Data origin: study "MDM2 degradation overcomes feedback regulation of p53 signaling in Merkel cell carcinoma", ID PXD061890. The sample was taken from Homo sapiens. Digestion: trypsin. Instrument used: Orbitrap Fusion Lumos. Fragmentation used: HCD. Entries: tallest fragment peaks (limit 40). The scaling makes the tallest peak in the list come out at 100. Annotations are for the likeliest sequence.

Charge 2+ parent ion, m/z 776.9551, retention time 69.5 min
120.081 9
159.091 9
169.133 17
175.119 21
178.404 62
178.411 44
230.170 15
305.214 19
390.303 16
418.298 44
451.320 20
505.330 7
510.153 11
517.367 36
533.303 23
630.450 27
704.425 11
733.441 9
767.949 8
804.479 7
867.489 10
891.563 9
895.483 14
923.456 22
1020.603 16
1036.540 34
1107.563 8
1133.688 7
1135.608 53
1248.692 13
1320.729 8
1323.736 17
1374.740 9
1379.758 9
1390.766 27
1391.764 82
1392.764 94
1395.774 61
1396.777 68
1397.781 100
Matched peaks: [(120.081, "imm. F"), (175.119, "y1"), (305.214, "cleaved tag"), (390.303, "a1"), (418.298, "b1"), (517.367, "b2"), (533.303, "y5"), (630.450, "b3"), (767.949, "precursor-18^2"), (891.563, "b5"), (923.456, "y8"), (1020.603, "b6"), (1036.540, "y9"), (1133.688, "b7"), (1135.608, "y10")]
Top candidate: (tmtpro)-LVIFNELSSAR (almost certain)
Modifications: a TMTpro tag on the N-terminus
Chemical formula: C64[13C]7H118N16[15N]2O20
Theoretical neutral mass: 1551.8945 Da
Mass error: +0.7 ppm
Backbone bonds with an ion: 7 of 10
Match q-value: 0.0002
Organism: Homo sapiens
Precursor neutral mass: 1551.896 Da
Stretches of unproven order: F4-N5, S8-A10